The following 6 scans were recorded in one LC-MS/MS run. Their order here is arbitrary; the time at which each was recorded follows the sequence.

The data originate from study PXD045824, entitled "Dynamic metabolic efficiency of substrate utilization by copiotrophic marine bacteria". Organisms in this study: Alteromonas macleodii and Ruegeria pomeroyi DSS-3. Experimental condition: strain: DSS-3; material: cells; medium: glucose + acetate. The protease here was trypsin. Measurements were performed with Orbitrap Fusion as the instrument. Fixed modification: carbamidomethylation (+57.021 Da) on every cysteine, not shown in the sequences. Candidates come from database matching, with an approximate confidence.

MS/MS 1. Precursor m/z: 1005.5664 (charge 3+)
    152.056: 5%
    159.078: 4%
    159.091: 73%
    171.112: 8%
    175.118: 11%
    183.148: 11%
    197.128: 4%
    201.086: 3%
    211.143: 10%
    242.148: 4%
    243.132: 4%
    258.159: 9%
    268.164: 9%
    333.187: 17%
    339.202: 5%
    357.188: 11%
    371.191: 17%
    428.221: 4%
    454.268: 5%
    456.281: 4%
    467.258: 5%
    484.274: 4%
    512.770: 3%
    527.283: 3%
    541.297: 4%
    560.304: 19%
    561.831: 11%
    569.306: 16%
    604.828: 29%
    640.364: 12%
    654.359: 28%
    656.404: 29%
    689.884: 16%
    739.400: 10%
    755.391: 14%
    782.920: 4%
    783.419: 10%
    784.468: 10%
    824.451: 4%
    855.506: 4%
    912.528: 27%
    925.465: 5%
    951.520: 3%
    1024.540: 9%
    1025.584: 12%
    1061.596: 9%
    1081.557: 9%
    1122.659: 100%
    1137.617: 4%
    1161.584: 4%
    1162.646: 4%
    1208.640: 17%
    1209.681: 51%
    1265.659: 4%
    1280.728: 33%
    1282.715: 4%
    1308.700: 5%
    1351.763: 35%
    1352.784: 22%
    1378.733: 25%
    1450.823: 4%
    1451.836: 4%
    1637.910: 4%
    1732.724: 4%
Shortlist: {"IGAELGVDPATLAVAWVAASPLGAQPIISAR": "highly likely"}
Fragment matches:
    152.056: 5% "unassigned"
    159.078: 4% "unassigned"
    159.091: 73% "imm(W)"
    171.112: 8% "b2"
    175.118: 11% "y1"
    183.148: 11% "PL-CO internal"
    197.128: 4% "unassigned"
    201.086: 3% "AE internal"
    211.143: 10% "PL internal"
    242.148: 4% "b3"
    243.132: 4% "EL internal"
    258.159: 9% "unassigned"
    268.164: 9% "PLG internal"
    333.187: 17% "y3"
    339.202: 5% "QPI internal"
    357.188: 11% "VAW internal"
    371.191: 17% "b4"
    428.221: 4% "unassigned"
    454.268: 5% "PATLA internal"
    456.281: 4% "a5"
    467.258: 5% "PLGAQ internal"
    484.274: 4% "b5"
    512.770: 3% "unassigned"
    527.283: 3% "unassigned"
    541.297: 4% "b6"
    560.304: 19% "unassigned"
    561.831: 11% "y11²⁺"
    569.306: 16% "unassigned"
    604.828: 29% "unassigned"
    640.364: 12% "b7"
    654.359: 28% "unassigned"
    656.404: 29% "y6"
    689.884: 16% "unassigned"
    739.400: 10% "unassigned"
    755.391: 14% "b8"
    782.920: 4% "unassigned"
    783.419: 10% "unassigned"
    784.468: 10% "y7"
    824.451: 4% "unassigned"
    855.506: 4% "y8"
    912.528: 27% "y9"
    925.465: 5% "unassigned"
    951.520: 3% "unassigned"
    1024.540: 9% "b11"
    1025.584: 12% "unassigned"
    1061.596: 9% "unassigned"
    1081.557: 9% "unassigned"
    1122.659: 100% "y11"
    1137.617: 4% "b12"
    1161.584: 4% "unassigned"
    1162.646: 4% "unassigned"
    1208.640: 17% "b13"
    1209.681: 51% "y12"
    1265.659: 4% "unassigned"
    1280.728: 33% "y13"
    1282.715: 4% "unassigned"
    1308.700: 5% "unassigned"
    1351.763: 35% "y14"
    1352.784: 22% "unassigned"
    1378.733: 25% "b15"
    1450.823: 4% "y15"
    1451.836: 4% "y15 M+1"
    1637.910: 4% "unassigned"
    1732.724: 4% "unassigned"
Elution time: 147.6 minutes

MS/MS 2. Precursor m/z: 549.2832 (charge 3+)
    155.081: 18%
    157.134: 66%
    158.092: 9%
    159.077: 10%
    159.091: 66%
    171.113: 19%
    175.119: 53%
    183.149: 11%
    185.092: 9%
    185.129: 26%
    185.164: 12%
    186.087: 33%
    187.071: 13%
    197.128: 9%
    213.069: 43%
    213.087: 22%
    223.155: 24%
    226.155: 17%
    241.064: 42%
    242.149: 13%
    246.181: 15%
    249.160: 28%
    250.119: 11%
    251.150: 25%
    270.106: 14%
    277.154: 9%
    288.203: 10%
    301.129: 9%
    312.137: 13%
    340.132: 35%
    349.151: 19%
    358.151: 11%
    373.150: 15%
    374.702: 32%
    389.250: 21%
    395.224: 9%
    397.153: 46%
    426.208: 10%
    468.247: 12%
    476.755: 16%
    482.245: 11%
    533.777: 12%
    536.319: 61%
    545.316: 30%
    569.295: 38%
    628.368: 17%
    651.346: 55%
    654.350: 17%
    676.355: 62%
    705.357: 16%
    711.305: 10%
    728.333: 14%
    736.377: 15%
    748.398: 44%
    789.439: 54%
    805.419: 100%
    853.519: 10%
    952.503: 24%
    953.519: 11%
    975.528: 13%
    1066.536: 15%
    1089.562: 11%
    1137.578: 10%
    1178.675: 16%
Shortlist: {"ALGEWNGLGPDFTIR": "almost certain"}
Fragment matches:
    155.081: 18% "unassigned"
    157.134: 66% "a2"
    158.092: 9% "y1-NH3"
    159.077: 10% "unassigned"
    159.091: 66% "imm(W)"
    171.113: 19% "unassigned"
    175.119: 53% "y1"
    183.149: 11% "unassigned"
    185.092: 9% "unassigned"
    185.129: 26% "b2"
    185.164: 12% "unassigned"
    186.087: 33% "unassigned"
    187.071: 13% "unassigned"
    197.128: 9% "unassigned"
    213.069: 43% "unassigned"
    213.087: 22% "unassigned"
    223.155: 24% "unassigned"
    226.155: 17% "unassigned"
    241.064: 42% "unassigned"
    242.149: 13% "b3"
    246.181: 15% "unassigned"
    249.160: 28% "unassigned"
    250.119: 11% "unassigned"
    251.150: 25% "unassigned"
    270.106: 14% "GPD internal"
    277.154: 9% "unassigned"
    288.203: 10% "y2"
    301.129: 9% "unassigned"
    312.137: 13% "unassigned"
    340.132: 35% "unassigned"
    349.151: 19% "unassigned"
    358.151: 11% "WNG internal"
    373.150: 15% "GEW internal"
    374.702: 32% "y6²⁺"
    389.250: 21% "y3"
    395.224: 9% "unassigned"
    397.153: 46% "unassigned"
    426.208: 10% "unassigned"
    468.247: 12% "unassigned"
    476.755: 16% "unassigned"
    482.245: 11% "unassigned"
    533.777: 12% "unassigned"
    536.319: 61% "y4"
    545.316: 30% "unassigned"
    569.295: 38% "unassigned"
    628.368: 17% "unassigned"
    651.346: 55% "y5"
    654.350: 17% "unassigned"
    676.355: 62% "unassigned"
    705.357: 16% "unassigned"
    711.305: 10% "b7-NH3"
    728.333: 14% "b7"
    736.377: 15% "unassigned"
    748.398: 44% "y6"
    789.439: 54% "unassigned"
    805.419: 100% "y7"
    853.519: 10% "unassigned"
    952.503: 24% "unassigned"
    953.519: 11% "unassigned"
    975.528: 13% "y9"
    1066.536: 15% "unassigned"
    1089.562: 11% "y10"
    1137.578: 10% "unassigned"
    1178.675: 16% "unassigned"
Elution time: 115.0 minutes

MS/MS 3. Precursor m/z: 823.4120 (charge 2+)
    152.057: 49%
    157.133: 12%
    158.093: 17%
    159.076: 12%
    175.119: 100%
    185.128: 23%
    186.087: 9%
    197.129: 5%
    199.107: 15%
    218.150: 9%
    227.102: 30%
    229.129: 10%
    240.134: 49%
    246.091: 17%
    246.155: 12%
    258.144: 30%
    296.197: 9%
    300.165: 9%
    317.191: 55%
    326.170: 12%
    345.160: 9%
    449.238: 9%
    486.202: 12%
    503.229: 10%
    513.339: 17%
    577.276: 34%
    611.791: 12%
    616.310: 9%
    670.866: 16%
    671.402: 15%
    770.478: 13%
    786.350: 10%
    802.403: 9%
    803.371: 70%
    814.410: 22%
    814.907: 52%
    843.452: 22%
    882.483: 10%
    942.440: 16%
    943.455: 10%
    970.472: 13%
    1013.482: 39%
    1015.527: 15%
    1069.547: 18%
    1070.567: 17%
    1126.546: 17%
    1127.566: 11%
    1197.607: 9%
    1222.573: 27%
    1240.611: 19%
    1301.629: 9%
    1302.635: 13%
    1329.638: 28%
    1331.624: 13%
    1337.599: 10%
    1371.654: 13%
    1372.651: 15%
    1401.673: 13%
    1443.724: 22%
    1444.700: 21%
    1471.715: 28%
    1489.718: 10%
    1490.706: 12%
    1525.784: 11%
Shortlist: {"ASVMNIARPEMEAAR": "almost certain"}
Fragment matches:
    152.057: 49% "unassigned"
    157.133: 12% "IA-CO internal"
    158.093: 17% "y1-NH3"
    159.076: 12% "b2"
    175.119: 100% "y1"
    185.128: 23% "IA internal"
    186.087: 9% "unassigned"
    197.129: 5% "unassigned"
    199.107: 15% "PE-CO internal"
    218.150: 9% "unassigned"
    227.102: 30% "PE internal"
    229.129: 10% "y2-NH3"
    240.134: 49% "b3-H2O"
    246.091: 17% "MN internal"
    246.155: 12% "y2"
    258.144: 30% "b3"
    296.197: 9% "unassigned"
    300.165: 9% "y3-NH3"
    317.191: 55% "y3"
    326.170: 12% "unassigned"
    345.160: 9% "VMN internal"
    449.238: 9% "unassigned"
    486.202: 12% "b5-NH3"
    503.229: 10% "b5"
    513.339: 17% "unassigned"
    577.276: 34% "y5"
    611.791: 12% "unassigned"
    616.310: 9% "b6"
    670.866: 16% "unassigned"
    671.402: 15% "unassigned"
    770.478: 13% "unassigned"
    786.350: 10% "y7-NH3"
    802.403: 9% "unassigned"
    803.371: 70% "y7"
    814.410: 22% "prec-H2O²⁺"
    814.907: 52% "prec-NH3²⁺"
    843.452: 22% "b8"
    882.483: 10% "unassigned"
    942.440: 16% "y8-NH3"
    943.455: 10% "unassigned"
    970.472: 13% "unassigned"
    1013.482: 39% "y9-NH3"
    1015.527: 15% "unassigned"
    1069.547: 18% "b10"
    1070.567: 17% "unassigned"
    1126.546: 17% "unassigned"
    1127.566: 11% "unassigned"
    1197.607: 9% "unassigned"
    1222.573: 27% "unassigned"
    1240.611: 19% "y11-NH3"
    1301.629: 9% "a12"
    1302.635: 13% "a12 M+1"
    1329.638: 28% "b12"
    1331.624: 13% "unassigned"
    1337.599: 10% "unassigned"
    1371.654: 13% "y12-NH3"
    1372.651: 15% "y12-NH3 M+1"
    1401.673: 13% "unassigned"
    1443.724: 22% "unassigned"
    1444.700: 21% "unassigned"
    1471.715: 28% "b14"
    1489.718: 10% "unassigned"
    1490.706: 12% "unassigned"
    1525.784: 11% "unassigned"
Elution time: 71.9 minutes

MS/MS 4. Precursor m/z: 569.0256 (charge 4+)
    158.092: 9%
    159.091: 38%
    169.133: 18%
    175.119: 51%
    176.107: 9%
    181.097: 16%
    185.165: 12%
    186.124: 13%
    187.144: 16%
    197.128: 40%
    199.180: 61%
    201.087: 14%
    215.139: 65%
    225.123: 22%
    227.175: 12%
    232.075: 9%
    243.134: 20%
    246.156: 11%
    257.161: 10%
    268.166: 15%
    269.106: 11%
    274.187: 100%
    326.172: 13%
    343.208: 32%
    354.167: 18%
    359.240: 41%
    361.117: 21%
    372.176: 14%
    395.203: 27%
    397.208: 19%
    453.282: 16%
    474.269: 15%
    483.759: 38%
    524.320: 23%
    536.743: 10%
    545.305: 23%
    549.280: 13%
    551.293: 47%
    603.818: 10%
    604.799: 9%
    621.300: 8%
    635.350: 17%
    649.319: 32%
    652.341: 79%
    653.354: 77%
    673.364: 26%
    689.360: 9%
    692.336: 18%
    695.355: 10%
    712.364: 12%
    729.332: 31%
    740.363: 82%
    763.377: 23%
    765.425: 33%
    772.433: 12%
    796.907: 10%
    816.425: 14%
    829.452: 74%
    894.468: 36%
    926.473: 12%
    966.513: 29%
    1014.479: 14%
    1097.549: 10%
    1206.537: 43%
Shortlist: {"AGKPVAEYCAEMHGVQADIAR": "almost certain"}
Fragment matches:
    158.092: 9% "y1-NH3"
    159.091: 38% "unassigned"
    169.133: 18% "unassigned"
    175.119: 51% "y1"
    176.107: 9% "unassigned"
    181.097: 16% "unassigned"
    185.165: 12% "unassigned"
    186.124: 13% "unassigned"
    187.144: 16% "unassigned"
    197.128: 40% "unassigned"
    199.180: 61% "unassigned"
    201.087: 14% "unassigned"
    215.139: 65% "unassigned"
    225.123: 22% "unassigned"
    227.175: 12% "unassigned"
    232.075: 9% "unassigned"
    243.134: 20% "unassigned"
    246.156: 11% "y2"
    257.161: 10% "b3"
    268.166: 15% "PVA internal"
    269.106: 11% "unassigned"
    274.187: 100% "unassigned"
    326.172: 13% "unassigned"
    343.208: 32% "unassigned"
    354.167: 18% "unassigned"
    359.240: 41% "y3"
    361.117: 21% "CAE internal"
    372.176: 14% "unassigned"
    395.203: 27% "unassigned"
    397.208: 19% "PVAE internal"
    453.282: 16% "b5"
    474.269: 15% "y4"
    483.759: 38% "y9²⁺"
    524.320: 23% "b6"
    536.743: 10% "unassigned"
    545.305: 23% "y5"
    549.280: 13% "y10²⁺"
    551.293: 47% "unassigned"
    603.818: 10% "unassigned"
    604.799: 9% "y11-H2O²⁺"
    621.300: 8% "unassigned"
    635.350: 17% "b7-H2O"
    649.319: 32% "y12²⁺"
    652.341: 79% "unassigned"
    653.354: 77% "unassigned"
    673.364: 26% "y6"
    689.360: 9% "unassigned"
    692.336: 18% "unassigned"
    695.355: 10% "unassigned"
    712.364: 12% "unassigned"
    729.332: 31% "y13²⁺"
    740.363: 82% "unassigned"
    763.377: 23% "unassigned"
    765.425: 33% "unassigned"
    772.433: 12% "y7"
    796.907: 10% "unassigned"
    816.425: 14% "b8"
    829.452: 74% "y8"
    894.468: 36% "unassigned"
    926.473: 12% "unassigned"
    966.513: 29% "y9"
    1014.479: 14% "b19²⁺"
    1097.549: 10% "y10"
    1206.537: 43% "unassigned"
Probable second peptide in the scan: ELEITGVGYR/2 at m/z 568.80, with b2 243.134, b3 372.176, y3 395.203, y5 551.293, y6 652.341, y7 765.425, y8 894.468
Elution time: 75.6 minutes

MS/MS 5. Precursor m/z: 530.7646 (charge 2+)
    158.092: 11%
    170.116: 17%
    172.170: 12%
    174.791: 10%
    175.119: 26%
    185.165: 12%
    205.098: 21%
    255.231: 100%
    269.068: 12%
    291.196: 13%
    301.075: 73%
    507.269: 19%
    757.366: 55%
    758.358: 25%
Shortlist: {"FGVSYQGFR": "almost certain"}
Fragment matches:
    158.092: 11% "y1-NH3"
    170.116: 17% "unassigned"
    172.170: 12% "unassigned"
    174.791: 10% "unassigned"
    175.119: 26% "y1"
    185.165: 12% "unassigned"
    205.098: 21% "b2"
    255.231: 100% "unassigned"
    269.068: 12% "unassigned"
    291.196: 13% "unassigned"
    301.075: 73% "unassigned"
    507.269: 19% "y4"
    757.366: 55% "y6"
    758.358: 25% "unassigned"
Elution time: 156.4 minutes

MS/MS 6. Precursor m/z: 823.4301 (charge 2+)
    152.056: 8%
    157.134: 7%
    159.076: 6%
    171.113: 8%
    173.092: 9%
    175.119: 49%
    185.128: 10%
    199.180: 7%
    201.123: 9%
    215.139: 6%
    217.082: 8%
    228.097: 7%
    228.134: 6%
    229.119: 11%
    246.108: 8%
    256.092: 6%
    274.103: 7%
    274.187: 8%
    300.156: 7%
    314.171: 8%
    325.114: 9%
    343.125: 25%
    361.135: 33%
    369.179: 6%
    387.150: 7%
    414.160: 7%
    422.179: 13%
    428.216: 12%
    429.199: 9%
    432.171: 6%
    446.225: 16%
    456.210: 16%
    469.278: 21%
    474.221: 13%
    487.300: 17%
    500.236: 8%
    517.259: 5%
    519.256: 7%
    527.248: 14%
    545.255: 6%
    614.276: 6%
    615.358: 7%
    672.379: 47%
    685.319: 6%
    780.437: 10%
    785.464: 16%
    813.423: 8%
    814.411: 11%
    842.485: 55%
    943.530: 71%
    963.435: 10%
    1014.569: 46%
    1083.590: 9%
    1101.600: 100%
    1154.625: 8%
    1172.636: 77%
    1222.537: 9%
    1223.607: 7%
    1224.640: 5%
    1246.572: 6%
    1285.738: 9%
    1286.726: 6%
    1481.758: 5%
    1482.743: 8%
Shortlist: {"SGTDLASATGLGQGGVVR": "almost certain"}
Fragment matches:
    152.056: 8% "unassigned"
    157.134: 7% "LA-CO internal"
    159.076: 6% "GT internal"
    171.113: 8% "GL internal"
    173.092: 9% "AT internal"
    175.119: 49% "y1"
    185.128: 10% "LA internal"
    199.180: 7% "unassigned"
    201.123: 9% "DL-CO internal"
    215.139: 6% "unassigned"
    217.082: 8% "TD internal"
    228.097: 7% "b3-H2O"
    228.134: 6% "GLG internal"
    229.119: 11% "DL internal"
    246.108: 8% "b3"
    256.092: 6% "GTD-H2O internal"
    274.103: 7% "GTD internal"
    274.187: 8% "y2"
    300.156: 7% "DLA internal"
    314.171: 8% "unassigned"
    325.114: 9% "unassigned"
    343.125: 25% "b4-H2O"
    361.135: 33% "b4"
    369.179: 6% "unassigned"
    387.150: 7% "unassigned"
    414.160: 7% "unassigned"
    422.179: 13% "unassigned"
    428.216: 12% "unassigned"
    429.199: 9% "unassigned"
    432.171: 6% "unassigned"
    446.225: 16% "a5"
    456.210: 16% "b5-H2O"
    469.278: 21% "unassigned"
    474.221: 13% "b5"
    487.300: 17% "y5"
    500.236: 8% "unassigned"
    517.259: 5% "a6"
    519.256: 7% "unassigned"
    527.248: 14% "b6-H2O"
    545.255: 6% "b6"
    614.276: 6% "b7-H2O"
    615.358: 7% "y6"
    672.379: 47% "y7"
    685.319: 6% "b8-H2O"
    780.437: 10% "unassigned"
    785.464: 16% "y8"
    813.423: 8% "unassigned"
    814.411: 11% "unassigned"
    842.485: 55% "y9"
    943.530: 71% "y10"
    963.435: 10% "unassigned"
    1014.569: 46% "y11"
    1083.590: 9% "y12-H2O"
    1101.600: 100% "y12"
    1154.625: 8% "y13-H2O"
    1172.636: 77% "y13"
    1222.537: 9% "unassigned"
    1223.607: 7% "unassigned"
    1224.640: 5% "unassigned"
    1246.572: 6% "unassigned"
    1285.738: 9% "unassigned"
    1286.726: 6% "unassigned"
    1481.758: 5% "unassigned"
    1482.743: 8% "unassigned"
Elution time: 76.4 minutes